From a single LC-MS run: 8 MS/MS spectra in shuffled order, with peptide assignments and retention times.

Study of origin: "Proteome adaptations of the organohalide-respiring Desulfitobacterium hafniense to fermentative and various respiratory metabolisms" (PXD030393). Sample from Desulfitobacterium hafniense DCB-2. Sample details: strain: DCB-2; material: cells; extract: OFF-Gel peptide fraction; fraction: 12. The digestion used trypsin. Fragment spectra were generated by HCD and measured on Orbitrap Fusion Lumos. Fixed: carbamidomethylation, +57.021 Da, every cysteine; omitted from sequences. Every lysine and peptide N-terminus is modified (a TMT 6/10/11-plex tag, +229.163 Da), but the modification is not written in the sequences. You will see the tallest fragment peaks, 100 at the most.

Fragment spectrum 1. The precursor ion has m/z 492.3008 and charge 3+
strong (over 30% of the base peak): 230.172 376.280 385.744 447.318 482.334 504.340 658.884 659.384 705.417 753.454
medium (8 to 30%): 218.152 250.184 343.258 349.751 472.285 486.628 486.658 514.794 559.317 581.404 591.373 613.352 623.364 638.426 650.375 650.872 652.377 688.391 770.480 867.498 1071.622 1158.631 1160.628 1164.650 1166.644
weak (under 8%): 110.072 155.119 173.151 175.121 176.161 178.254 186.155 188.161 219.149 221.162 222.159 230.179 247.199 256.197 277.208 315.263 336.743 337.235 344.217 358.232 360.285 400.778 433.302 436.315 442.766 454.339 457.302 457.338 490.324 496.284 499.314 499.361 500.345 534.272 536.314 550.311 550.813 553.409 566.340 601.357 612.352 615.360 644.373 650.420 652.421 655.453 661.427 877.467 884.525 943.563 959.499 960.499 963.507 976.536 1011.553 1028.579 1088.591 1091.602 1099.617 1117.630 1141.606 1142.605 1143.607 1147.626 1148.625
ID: LRVGDNSGAK
Certainty: very high, 99%
Ion assignments: 230.172 [intact tag], 385.744 [b5 2+], 376.280 [y1], 504.340 [y3], 447.318 [y2], 705.417 [y5], 753.454 [b5-NH3], 482.334 [b2-NH3], 591.373 [y4], 770.480 [b5], 581.404 [b3-NH3], 638.426 [b4-NH3], 1071.622 [a9], 250.184 [b2 2+], 343.258 [b1], 867.498 [b6-NH3], 514.794 [b8 2+], 688.391 [y5-NH3], 486.628 [precursor-NH3 3+], 442.766 [b6 2+], 877.467 [y7], 1028.579 [b8], 976.536 [y8], 1099.617 [b9], 315.263 [a1], 550.813 [b9 2+ M+1], 550.311 [b9 2+], 1011.553 [b8-NH3], 655.453 [b4], 884.525 [b6], 499.361 [b2]
RT (min): 57.4

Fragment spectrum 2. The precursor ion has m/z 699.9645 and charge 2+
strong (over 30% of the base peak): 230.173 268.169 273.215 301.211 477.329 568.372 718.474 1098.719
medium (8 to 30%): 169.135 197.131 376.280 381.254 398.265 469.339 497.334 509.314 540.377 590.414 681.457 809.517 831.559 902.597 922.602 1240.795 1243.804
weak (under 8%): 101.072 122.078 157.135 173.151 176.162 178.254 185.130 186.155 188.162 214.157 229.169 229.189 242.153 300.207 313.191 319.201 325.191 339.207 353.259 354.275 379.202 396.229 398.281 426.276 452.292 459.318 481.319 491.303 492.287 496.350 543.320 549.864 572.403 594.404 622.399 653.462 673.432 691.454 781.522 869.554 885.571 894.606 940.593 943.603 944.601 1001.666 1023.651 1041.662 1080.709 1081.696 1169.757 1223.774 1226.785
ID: APVAIQLTK
Certainty: very high, 99%
Ion assignments: 230.173 [intact tag], 301.211 [b1], 1098.719 [y8], 273.215 [a1], 568.372 [b4], 718.474 [y4], 477.329 [y2], 268.169 [PVA internal], 590.414 [y3], 376.280 [y1], 902.597 [y6], 809.517 [b6], 831.559 [y5], 681.457 [b5], 497.334 [b3], 169.135 [PV-CO internal], 197.131 [PV internal], 469.339 [a3], 398.265 [b2], 922.602 [b7], 509.314 [PVAIQ internal], 381.254 [PVAI internal], 540.377 [a4], 1001.666 [y7], 653.462 [a5], 313.191 [AIQ internal], 1023.651 [b8], 242.153 [IQ internal], 781.522 [a6], 622.399 [PVAIQL internal], 1081.696 [y8-NH3], 1080.709 [y8-H2O], 157.135 [AI-CO internal], 214.157 [IQ-CO internal], 549.864 [y8 2+], 894.606 [a7], 885.571 [y6-NH3], 691.454 [precursor-NH3 2+], 185.130 [AI internal], 459.318 [y2-H2O], 426.276 [AIQL internal], 572.403 [y3-H2O], 101.072 [immonium Q]
RT (min): 88.5

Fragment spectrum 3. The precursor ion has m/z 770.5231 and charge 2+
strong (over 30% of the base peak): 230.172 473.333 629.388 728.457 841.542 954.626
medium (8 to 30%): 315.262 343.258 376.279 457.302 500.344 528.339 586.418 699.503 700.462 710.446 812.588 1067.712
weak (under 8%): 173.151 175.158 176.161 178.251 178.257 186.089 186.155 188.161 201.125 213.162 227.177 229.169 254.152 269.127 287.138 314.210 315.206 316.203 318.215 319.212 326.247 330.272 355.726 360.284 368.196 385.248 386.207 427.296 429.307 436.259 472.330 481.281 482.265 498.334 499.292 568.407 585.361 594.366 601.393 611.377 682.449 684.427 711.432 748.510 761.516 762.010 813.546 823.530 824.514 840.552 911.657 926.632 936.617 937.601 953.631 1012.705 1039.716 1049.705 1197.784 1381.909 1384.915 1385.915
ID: LNATVILLPK
Certainty: very high, 99%
Ion assignments: 473.333 [y2], 841.542 [b6], 728.457 [b5], 230.172 [intact tag], 954.626 [b7], 629.388 [b4], 457.302 [b2], 1067.712 [b8], 528.339 [b3], 586.418 [y3], 343.258 [b1], 376.279 [y1], 315.262 [a1], 710.446 [b5-H2O], 699.503 [y4], 500.344 [a3], 700.462 [a5], 812.588 [y5], 611.377 [b4-H2O], 601.393 [a4], 813.546 [a6], 429.307 [a2], 926.632 [a7], 269.127 [NAT-H2O internal], 911.657 [y6], 386.207 [NATV internal], 1012.705 [y7], 314.210 [TVI internal], 824.514 [b6-NH3], 1197.784 [y9], 762.010 [precursor-NH3 2+], 201.125 [TV internal], 1039.716 [a8], 711.432 [b5-NH3], 937.601 [b7-NH3], 326.247 [VIL internal], 227.177 [IL internal], 761.516 [precursor-H2O 2+], 823.530 [b6-H2O], 213.162 [VI internal], 936.617 [b7-H2O], 186.089 [NA internal], 427.296 [TVIL internal], 385.248 [ATVI internal], 287.138 [NAT internal], 568.407 [y3-H2O], 1049.705 [b8-H2O]
RT (min): 108.9

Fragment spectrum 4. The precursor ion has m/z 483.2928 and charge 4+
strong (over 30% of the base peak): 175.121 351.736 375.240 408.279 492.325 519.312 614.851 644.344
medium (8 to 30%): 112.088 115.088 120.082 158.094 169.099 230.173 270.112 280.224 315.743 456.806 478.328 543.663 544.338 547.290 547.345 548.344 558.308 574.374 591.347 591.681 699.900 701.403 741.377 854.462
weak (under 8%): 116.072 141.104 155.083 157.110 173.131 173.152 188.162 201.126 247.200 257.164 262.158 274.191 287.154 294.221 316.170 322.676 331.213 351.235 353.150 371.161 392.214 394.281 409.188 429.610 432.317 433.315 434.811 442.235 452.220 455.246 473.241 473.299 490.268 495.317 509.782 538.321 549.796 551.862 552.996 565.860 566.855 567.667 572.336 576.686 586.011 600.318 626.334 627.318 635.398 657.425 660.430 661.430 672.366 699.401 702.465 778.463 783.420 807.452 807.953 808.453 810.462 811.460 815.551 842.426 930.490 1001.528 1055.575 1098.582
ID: KDLPAFRPGDTVR
Certainty: very high, 99%
Ion assignments: 351.736 [b2 2+], 644.344 [y6], 175.121 [y1], 375.240 [y3], 492.325 [b5 2+], 408.279 [b3 2+], 519.312 [b10 3+], 614.851 [y11 2+], 120.082 [immonium F], 230.173 [intact tag], 558.308 [y10 2+], 547.290 [y5], 456.806 [b4 2+], 158.094 [y1-NH3], 270.112 [PGD internal], 112.088 [immonium R-NH3], 169.099 [PA internal], 322.676 [y6 2+], 371.161 [PGDT internal], 1098.582 [y10-NH3], 635.398 [b7-NH3 2+], 141.104 [PA-CO internal], 702.465 [b2], 429.610 [b7 3+], 930.490 [y8-NH3], 201.126 [TV internal], 1001.528 [y9-NH3], 627.318 [y6-NH3], 274.191 [y2], 565.860 [b6 2+], 173.131 [TV-CO internal], 549.796 [y10-NH3 2+], 490.268 [y4], 783.420 [y7-NH3], 552.996 [b11 3+], 257.164 [y2-NH3], 294.221 [b1 2+], 509.782 [y9 2+], 672.366 [y12 2+], 626.334 [y6-H2O], 392.214 [y7-NH3 2+], 815.551 [b3], 778.463 [b10 2+], 157.110 [y1-H2O], 316.170 [PAF internal], 473.241 [y4-NH3], 155.083 [PG internal]
RT (min): 70.3

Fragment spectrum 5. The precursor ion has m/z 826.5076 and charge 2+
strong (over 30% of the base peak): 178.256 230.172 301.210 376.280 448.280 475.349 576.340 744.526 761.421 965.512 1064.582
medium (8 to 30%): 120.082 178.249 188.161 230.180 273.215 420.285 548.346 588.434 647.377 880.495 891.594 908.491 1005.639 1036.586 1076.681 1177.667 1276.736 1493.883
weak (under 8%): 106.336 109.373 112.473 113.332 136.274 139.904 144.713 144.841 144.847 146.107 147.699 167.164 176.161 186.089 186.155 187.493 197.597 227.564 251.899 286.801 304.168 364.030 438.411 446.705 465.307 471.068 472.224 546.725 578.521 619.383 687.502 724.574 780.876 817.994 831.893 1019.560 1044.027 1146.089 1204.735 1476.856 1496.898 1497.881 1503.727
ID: AFQANFGVLVK
Certainty: very high, 99%
Ion assignments: 230.172 [intact tag], 376.280 [y1], 965.512 [b7], 576.340 [b3], 301.210 [b1], 761.421 [b5], 448.280 [b2], 1064.582 [b8], 475.349 [y2], 744.526 [y5], 588.434 [y3], 273.215 [a1], 647.377 [b4], 1177.667 [b9], 420.285 [a2], 891.594 [y6], 548.346 [a3], 908.491 [b6], 1036.586 [a8], 880.495 [a6], 1276.736 [b10], 1076.681 [y8], 120.082 [immonium F], 1005.639 [y7], 619.383 [a4], 687.502 [y4], 304.168 [FGV internal], 1204.735 [y9], 186.089 [AN internal], 817.994 [precursor-NH3 2+]
RT (min): 104.8

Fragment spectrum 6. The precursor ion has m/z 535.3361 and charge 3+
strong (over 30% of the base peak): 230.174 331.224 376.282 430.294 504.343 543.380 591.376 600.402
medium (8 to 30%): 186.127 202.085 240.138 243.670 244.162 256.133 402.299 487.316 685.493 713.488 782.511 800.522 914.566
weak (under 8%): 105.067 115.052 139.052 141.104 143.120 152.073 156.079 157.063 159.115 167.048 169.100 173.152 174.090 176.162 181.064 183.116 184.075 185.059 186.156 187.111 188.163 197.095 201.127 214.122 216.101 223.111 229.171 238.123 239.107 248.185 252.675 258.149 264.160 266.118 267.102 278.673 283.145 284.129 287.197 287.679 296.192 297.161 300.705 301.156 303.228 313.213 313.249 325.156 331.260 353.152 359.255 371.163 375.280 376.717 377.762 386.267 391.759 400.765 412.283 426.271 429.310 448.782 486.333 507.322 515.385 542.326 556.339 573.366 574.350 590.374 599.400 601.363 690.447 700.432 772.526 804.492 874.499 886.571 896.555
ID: TVLGLSNVSQK
Certainty: very high, 99%
Ion assignments: 600.402 [b4], 376.282 [y1], 591.376 [y3], 430.294 [b2], 230.174 [intact tag], 504.343 [y2], 543.380 [b3], 331.224 [b1], 713.488 [b5], 202.085 [SN internal], 487.316 [y2-NH3], 800.522 [b6], 782.511 [b6-H2O], 186.127 [NV-CO internal], 402.299 [a2], 244.162 [y2-NH3 2+], 914.566 [b7], 240.138 [GLS-H2O internal], 685.493 [a5], 690.447 [y4], 303.228 [a1], 896.555 [b7-H2O], 287.679 [y3-NH3 2+], 486.333 [y2-H2O], 216.101 [SQ internal], 412.283 [b2-H2O], 515.385 [a3], 886.571 [a7], 184.075 [SN-H2O internal], 573.366 [y3-H2O], 169.100 [VS-H2O internal], 574.350 [y3-NH3], 296.192 [y3 2+], 301.156 [SNV internal], 258.149 [GLS internal], 187.111 [VS internal], 772.526 [a6], 201.127 [LS internal], 183.116 [LS-H2O internal], 214.122 [NV internal], 804.492 [y5], 252.675 [y2 2+], 359.255 [y1-NH3], 159.115 [VS-CO internal], 283.145 [SNV-H2O internal], 174.090 [SN-CO internal], 874.499 [y6-NH3]
RT (min): 84.8

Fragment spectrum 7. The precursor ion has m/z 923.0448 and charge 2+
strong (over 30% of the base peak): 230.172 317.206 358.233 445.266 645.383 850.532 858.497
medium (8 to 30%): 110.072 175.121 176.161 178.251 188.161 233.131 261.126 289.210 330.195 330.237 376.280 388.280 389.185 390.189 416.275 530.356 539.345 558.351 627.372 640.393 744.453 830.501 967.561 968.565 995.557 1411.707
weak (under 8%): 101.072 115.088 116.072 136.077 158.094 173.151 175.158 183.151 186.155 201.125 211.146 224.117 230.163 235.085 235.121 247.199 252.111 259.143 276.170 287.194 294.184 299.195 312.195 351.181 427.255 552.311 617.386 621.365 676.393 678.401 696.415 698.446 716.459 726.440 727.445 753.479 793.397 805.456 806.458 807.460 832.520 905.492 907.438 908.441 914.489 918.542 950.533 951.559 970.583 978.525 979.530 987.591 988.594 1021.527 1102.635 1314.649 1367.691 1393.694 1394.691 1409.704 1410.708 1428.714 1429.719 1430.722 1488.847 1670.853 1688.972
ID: QSISVNHPLTYK
Certainty: very high, 99%
Ion assignments: 230.172 [intact tag], 850.532 [y5], 645.383 [b4], 858.497 [b6], 445.266 [b2], 358.233 [b1], 376.280 [y1], 539.345 [y2], 640.393 [y3], 558.351 [b3], 330.237 [a1], 995.557 [b7], 110.072 [immonium H], 744.453 [b5], 530.356 [a3], 967.561 [a7], 627.372 [b4-H2O], 830.501 [a6], 753.479 [y4], 716.459 [a5], 294.184 [PLT-H2O internal], 136.077 [immonium Y], 312.195 [PLT internal], 832.520 [y5-H2O], 726.440 [b5-H2O], 979.530 [b7-NH3 M+1], 427.255 [b2-H2O], 978.525 [b7-NH3], 617.386 [a4], 101.072 [immonium Q], 351.181 [VNH internal], 987.591 [y6]
RT (min): 70.4

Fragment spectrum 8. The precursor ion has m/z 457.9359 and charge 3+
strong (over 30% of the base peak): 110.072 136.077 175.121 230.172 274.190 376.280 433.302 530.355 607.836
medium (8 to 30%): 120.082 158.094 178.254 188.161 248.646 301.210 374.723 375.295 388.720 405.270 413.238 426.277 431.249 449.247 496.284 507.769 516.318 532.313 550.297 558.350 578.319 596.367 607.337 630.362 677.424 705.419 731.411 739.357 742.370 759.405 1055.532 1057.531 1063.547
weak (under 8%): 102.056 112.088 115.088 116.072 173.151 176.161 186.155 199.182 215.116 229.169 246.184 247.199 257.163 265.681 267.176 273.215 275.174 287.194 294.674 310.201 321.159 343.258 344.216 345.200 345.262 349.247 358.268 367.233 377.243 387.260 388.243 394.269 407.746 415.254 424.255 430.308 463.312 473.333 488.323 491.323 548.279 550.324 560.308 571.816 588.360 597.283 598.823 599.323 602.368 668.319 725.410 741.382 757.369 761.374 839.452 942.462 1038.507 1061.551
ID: FRNEYGK
Certainty: very high, 99%
Ion assignments: 230.172 [intact tag], 433.302 [y2], 136.077 [immonium Y], 376.280 [y1], 596.367 [y3], 120.082 [immonium F], 630.362 [b3-NH3], 759.405 [b4-NH3], 516.318 [b2-NH3], 388.720 [b4 2+], 112.088 [immonium R-NH3], 377.243 [b1], 102.056 [immonium E], 267.176 [b2 2+], 839.452 [y5], 725.410 [y4], 358.268 [y1-H2O], 349.247 [a1]
RT (min): 58.3